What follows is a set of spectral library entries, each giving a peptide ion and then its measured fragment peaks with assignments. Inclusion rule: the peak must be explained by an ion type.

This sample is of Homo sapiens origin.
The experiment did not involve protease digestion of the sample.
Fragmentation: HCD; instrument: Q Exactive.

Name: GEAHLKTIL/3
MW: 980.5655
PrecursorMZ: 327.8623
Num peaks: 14
84.045 6 Imm-E-H2O
84.081 8 Imm-K-NH3
86.097 100 Imm-L/I
102.055 12 Imm-E
110.072 8 Imm-H
132.102 36 y1
159.076 28 a2
187.071 12 b2
310.165 6 b6-NH3^2
322.187 5 precursor-NH3^3
362.739 12 y6^2
398.258 17 y7^2
453.774 8 y8-H2O^2
587.411 7 y5
P(correct): 99%

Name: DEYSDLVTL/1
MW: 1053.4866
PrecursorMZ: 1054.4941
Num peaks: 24
86.097 36 Imm-L/I
136.076 28 Imm-Y
201.124 13 int(VT)
229.119 18 int(DL)
233.150 14 y2
245.077 38 b2
316.151 28 int(SDL)
328.187 13 int(DLV)
348.119 13 int(YSD-H2O)
366.129 32 int(YSD)
408.140 46 b3
415.218 18 int(SDLV)
477.160 23 b4-H2O
479.215 17 int(YSDL)
495.171 22 b4
592.189 43 b5-H2O
610.199 70 b5
695.289 37 a6
705.271 40 b6-H2O
723.282 100 b6
794.352 12 a7
804.339 14 b7-H2O
822.349 31 b7
923.392 13 b8
P(correct): 99%

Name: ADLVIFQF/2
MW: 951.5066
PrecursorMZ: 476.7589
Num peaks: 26
72.081 7 Imm-V
84.045 19 Imm-Q-NH3
86.097 59 Imm-L/I
101.071 25 Imm-Q
120.081 100 Imm-F
159.076 9 a2
166.086 53 y1
185.165 7 int(LV-CO)
187.071 14 b2
213.160 14 int(LV)
233.166 7 int(IF-CO)
261.160 10 int(IF)
272.161 6 a3
276.134 52 y2-H2O
277.116 24 y2-NH3
294.144 14 y2
300.155 58 b3
326.243 6 int(LVI)
328.186 8 int(DLV)
371.229 14 a4
389.218 6 int(IFQ)
399.224 42 b4
424.187 11 y3-NH3
441.213 7 y3
484.314 5 a5
512.308 13 b5
P(correct): 99%

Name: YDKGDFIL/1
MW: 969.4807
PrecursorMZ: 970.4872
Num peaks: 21
84.081 27 Imm-K-NH3
86.097 19 Imm-L/I
120.081 7 Imm-F
136.076 7 Imm-Y
301.151 11 int(DKG)
320.124 17 int(GDF)
407.193 13 b3
433.208 14 int(GDFI)
446.204 8 b4-H2O
448.219 11 int(KGDF)
464.214 13 b4
561.228 8 b5-H2O
579.241 56 b5
692.405 29 y6
698.313 13 a6
708.295 9 b6-H2O
726.309 72 b6
811.395 29 a7
821.384 13 b7-H2O
839.393 100 b7
952.479 13 precursor-H2O
P(correct): 99%

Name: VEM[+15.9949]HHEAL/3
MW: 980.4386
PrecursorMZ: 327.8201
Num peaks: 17
72.082 86 Imm-V
84.045 7 Imm-E-H2O
86.097 100 Imm-L/I
102.055 21 Imm-E
110.072 9 Imm-H
132.102 32 y1
201.124 9 a2
203.139 5 y2
229.118 7 b2
275.125 4 int(HH)
325.639 8 b5^2
390.161 27 b6^2
425.679 10 b7^2
432.687 8 y7-H2O^2
441.692 4 y7^2
551.202 5 int(EM[+15.9949]HH)
650.270 5 b5
P(correct): 99%